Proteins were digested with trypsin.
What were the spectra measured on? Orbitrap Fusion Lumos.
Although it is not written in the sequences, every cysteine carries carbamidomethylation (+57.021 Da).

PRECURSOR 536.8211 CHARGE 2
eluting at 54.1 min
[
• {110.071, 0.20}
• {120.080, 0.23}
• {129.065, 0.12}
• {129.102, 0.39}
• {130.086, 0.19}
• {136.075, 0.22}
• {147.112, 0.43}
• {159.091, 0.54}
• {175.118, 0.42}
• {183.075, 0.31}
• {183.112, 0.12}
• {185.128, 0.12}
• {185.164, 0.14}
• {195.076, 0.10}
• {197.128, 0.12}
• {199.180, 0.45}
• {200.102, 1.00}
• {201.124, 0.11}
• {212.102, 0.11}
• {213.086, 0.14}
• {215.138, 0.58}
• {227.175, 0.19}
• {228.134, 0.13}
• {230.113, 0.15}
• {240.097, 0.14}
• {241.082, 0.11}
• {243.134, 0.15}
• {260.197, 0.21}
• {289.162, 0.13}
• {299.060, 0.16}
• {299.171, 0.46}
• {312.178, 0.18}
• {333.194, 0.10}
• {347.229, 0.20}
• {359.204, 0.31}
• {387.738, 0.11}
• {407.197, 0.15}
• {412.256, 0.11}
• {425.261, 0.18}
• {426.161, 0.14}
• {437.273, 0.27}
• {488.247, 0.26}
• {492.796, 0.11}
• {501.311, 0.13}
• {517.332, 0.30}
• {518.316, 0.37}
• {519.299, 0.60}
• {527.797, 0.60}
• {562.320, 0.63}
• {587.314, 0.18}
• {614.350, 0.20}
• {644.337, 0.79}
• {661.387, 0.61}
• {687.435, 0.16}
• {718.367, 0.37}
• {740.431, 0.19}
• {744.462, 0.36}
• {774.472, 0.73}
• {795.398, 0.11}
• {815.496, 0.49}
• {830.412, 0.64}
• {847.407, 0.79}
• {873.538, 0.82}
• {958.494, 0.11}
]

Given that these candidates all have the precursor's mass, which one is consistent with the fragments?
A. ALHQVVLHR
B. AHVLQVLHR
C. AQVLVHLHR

The answer is C.

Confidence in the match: almost certain
Fragment assignments: 110.071 -> H immonium; 175.118 -> y1; 183.075 -> b2-NH3; 200.102 -> b2; 299.171 -> b3; 312.178 -> y2; 387.738 -> y6++; 412.256 -> b4; 425.261 -> y3; 437.273 -> y7++; 562.320 -> y4; 661.387 -> y5; 774.472 -> y6; 873.538 -> y7